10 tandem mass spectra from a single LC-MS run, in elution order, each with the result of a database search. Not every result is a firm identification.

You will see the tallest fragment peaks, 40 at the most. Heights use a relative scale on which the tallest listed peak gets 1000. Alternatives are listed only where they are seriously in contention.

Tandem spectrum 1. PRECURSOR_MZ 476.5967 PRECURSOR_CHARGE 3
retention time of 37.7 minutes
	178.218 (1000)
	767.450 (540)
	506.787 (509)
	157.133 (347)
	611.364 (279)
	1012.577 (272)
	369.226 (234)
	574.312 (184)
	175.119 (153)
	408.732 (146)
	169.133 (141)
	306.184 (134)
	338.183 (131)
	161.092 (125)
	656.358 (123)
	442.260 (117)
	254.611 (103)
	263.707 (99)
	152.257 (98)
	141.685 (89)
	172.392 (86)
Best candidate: TSQVPVK(gg)HVYR (prob. 99%)
Peaks accounted for: 175.119 -> y1, 338.183 -> y2, 574.312 -> y4, 408.732 -> y5(2+), 1012.577 -> y7, 506.787 -> y7(2+), 161.092 -> a2

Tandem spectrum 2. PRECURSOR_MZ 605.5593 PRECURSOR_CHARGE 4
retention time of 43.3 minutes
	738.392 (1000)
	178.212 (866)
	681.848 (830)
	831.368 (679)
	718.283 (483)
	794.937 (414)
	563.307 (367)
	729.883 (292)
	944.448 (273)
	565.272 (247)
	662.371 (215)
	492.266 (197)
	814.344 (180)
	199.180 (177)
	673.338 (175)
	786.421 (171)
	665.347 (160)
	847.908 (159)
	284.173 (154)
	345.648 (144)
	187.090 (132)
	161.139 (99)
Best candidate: DKEC(cam)GQLLISENQK(gg)VAAHHK (prob. 90%)
Peaks accounted for: 284.173 -> y2, 492.266 -> y4, 563.307 -> y5, 662.371 -> y6, 681.848 -> y11(2+), 738.392 -> y12(2+), 794.937 -> y13(2+), 187.090 -> b3(2+), 718.283 -> b6, 831.368 -> b7, 944.448 -> b8, 673.338 -> y11-17(2+), 729.883 -> y12-17(2+), 786.421 -> y13-17(2+), 814.344 -> b7-17

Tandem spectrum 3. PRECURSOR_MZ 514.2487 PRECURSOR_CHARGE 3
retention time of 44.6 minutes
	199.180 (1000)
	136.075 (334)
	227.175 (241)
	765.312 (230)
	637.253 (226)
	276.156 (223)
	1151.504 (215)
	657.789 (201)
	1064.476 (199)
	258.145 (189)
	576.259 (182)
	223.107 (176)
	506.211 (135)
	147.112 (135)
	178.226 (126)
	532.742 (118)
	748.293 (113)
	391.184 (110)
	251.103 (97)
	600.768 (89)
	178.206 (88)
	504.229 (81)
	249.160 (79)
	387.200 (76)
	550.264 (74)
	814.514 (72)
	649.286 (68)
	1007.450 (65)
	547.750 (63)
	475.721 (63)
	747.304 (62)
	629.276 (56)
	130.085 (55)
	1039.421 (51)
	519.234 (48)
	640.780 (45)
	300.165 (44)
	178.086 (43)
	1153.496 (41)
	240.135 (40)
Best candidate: K(gg)SFNDDAM(ox)LIEK (prob. 90%)
Peaks accounted for: 147.112 -> y1, 276.156 -> y2, 475.721 -> y8(2+), 1064.476 -> y9, 532.742 -> y9(2+), 1039.421 -> b8, 130.085 -> y1-17, 258.145 -> y2-18, 640.780 -> y11-18(2+)

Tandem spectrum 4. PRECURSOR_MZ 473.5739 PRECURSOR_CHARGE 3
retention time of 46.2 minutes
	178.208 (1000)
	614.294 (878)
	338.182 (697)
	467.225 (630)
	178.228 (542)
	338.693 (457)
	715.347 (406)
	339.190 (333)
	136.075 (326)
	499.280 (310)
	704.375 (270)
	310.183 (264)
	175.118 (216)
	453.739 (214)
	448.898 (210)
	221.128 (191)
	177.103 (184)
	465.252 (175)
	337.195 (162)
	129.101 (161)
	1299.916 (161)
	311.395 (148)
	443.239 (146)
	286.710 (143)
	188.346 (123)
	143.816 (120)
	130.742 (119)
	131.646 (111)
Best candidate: KK(gg)EGFTFEYR (prob. 80%); else K(gg)KEGFTFEYR (prob. 15%)
Localization is not certain.
Peaks accounted for (top candidate): 175.118 -> y1, 338.182 -> y2, 467.225 -> y3, 614.294 -> y4, 715.347 -> y5, 704.375 -> b5, 136.075 -> Y immonium

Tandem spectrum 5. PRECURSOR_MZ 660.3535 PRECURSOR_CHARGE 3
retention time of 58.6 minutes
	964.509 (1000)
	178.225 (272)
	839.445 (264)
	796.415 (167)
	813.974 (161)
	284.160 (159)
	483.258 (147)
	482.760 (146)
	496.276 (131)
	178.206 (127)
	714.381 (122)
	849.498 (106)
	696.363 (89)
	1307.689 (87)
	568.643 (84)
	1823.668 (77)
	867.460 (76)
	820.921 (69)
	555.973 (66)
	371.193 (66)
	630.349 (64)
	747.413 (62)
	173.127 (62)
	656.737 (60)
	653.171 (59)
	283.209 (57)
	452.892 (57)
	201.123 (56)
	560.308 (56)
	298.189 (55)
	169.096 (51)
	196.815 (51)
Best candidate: LSTPSSVTK(gg)PANSVFTTK (prob. 90%)
Peaks accounted for: 496.276 -> y4, 796.415 -> y7, 867.460 -> y8, 964.509 -> y9, 482.760 -> y9(2+), 1307.689 -> y11, 747.413 -> y13(2+), 839.445 -> y15(2+), 201.123 -> b2, 284.160 -> b3-18, 173.127 -> a2, 169.096 -> int. PA, 371.193 -> int. PSSV, 714.381 -> int. PSSVTK(gg), 483.258 -> y9(2+)+i

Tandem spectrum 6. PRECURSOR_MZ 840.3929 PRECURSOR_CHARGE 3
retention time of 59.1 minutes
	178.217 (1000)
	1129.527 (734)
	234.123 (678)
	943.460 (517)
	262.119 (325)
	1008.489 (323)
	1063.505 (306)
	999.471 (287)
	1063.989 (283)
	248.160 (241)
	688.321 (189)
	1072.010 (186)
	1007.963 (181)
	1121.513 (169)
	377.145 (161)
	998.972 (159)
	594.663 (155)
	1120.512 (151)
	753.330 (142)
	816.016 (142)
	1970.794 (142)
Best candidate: NFDQEGLVEHC(cam)K(gg)LFHSTDTK (prob. 90%)
Peaks accounted for: 248.160 -> y2, 688.321 -> y6, 943.460 -> y15(2+), 1072.010 -> y17(2+), 1129.527 -> y18(2+), 262.119 -> b2, 377.145 -> b3, 998.972 -> y16-18(2+), 999.471 -> y16-17(2+), 1063.505 -> y17-17(2+), 1120.512 -> y18-18(2+), 234.123 -> a2

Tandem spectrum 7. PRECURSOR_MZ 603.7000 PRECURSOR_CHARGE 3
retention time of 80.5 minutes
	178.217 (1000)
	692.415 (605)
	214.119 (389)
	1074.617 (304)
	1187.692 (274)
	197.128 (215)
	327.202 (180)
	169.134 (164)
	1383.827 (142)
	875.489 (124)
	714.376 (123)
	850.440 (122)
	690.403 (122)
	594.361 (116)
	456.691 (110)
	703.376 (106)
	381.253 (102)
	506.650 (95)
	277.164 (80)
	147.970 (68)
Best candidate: VNIVPVIAK(gg)ADTLTLK (prob. 90%)
Peaks accounted for: 690.403 -> y6, 1074.617 -> y9, 1187.692 -> y10, 594.361 -> y10(2+), 1383.827 -> y12, 692.415 -> y12(2+), 214.119 -> b2, 327.202 -> b3, 169.134 -> int. VP-28, 197.128 -> int. VP, 381.253 -> int. PVIA

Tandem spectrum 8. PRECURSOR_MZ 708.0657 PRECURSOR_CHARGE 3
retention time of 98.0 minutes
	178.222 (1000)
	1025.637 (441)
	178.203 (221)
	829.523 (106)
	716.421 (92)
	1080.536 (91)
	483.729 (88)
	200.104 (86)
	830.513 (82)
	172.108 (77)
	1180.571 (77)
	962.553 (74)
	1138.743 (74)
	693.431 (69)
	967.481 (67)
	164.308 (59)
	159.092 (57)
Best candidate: QAWNFLSHLPVINVGISVK (prob. 60%)
Peaks accounted for: 716.421 -> y7, 829.523 -> y8, 1025.637 -> y10, 200.104 -> b2, 483.729 -> b8-18(2+), 1080.536 -> b9-17, 172.108 -> a2, 159.092 -> W immonium

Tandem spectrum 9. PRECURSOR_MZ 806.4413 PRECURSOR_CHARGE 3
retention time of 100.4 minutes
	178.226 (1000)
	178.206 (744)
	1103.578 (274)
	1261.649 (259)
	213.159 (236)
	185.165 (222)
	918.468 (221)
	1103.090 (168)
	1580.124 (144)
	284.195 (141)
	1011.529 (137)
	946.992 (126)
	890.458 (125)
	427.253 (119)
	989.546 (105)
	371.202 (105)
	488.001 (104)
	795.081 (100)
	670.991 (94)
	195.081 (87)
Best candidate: VLALELFEQITK(gg)GVDYIHSK (prob. 90%)
Peaks accounted for: 371.202 -> y3, 918.468 -> y8, 1261.649 -> y10, 1103.090 -> y18(2+), 213.159 -> b2, 284.195 -> b3, 185.165 -> a2, 427.253 -> int. LALE

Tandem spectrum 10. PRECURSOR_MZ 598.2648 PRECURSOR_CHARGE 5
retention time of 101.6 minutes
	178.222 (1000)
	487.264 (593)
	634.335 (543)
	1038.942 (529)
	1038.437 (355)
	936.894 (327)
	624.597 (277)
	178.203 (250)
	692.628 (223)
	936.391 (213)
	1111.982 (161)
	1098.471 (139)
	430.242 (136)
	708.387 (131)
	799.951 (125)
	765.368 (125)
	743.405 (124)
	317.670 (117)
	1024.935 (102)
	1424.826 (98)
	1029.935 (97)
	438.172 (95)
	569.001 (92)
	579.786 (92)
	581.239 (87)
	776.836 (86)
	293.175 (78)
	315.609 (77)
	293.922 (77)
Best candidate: DGHQSSHGDIFSHFFGDFGFMFGGTPR (prob. 90%)
Peaks accounted for: 430.242 -> y4, 487.264 -> y5, 634.335 -> y6, 317.670 -> y6(2+), 765.368 -> y7, 438.172 -> b4, 776.836 -> b14(2+), 936.391 -> b17(2+), 624.597 -> b17(3+), 1038.437 -> b19(2+), 692.628 -> b19(3+), 1111.982 -> b20(2+), 936.894 -> b17(2+)+i, 1038.942 -> b19(2+)+i

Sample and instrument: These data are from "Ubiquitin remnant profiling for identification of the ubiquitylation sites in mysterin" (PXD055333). The sample analysed here came from Homo sapiens. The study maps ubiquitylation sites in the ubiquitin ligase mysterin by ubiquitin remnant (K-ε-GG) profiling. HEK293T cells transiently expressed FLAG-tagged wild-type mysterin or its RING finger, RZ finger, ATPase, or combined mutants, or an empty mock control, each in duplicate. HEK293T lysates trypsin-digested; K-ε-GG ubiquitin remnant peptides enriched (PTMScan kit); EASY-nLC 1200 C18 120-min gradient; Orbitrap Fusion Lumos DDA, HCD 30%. Sample details: strain: HEK293T; material: cells; genotype: mysterin RING finger and RZ finger mutant (H4014N/H4509A) overexpression; extract: K-ε-GG ubiquitin remnant peptide enrichment. Digestion: trypsin. Precursors were fragmented using HCD; instrument: Orbitrap Fusion Lumos.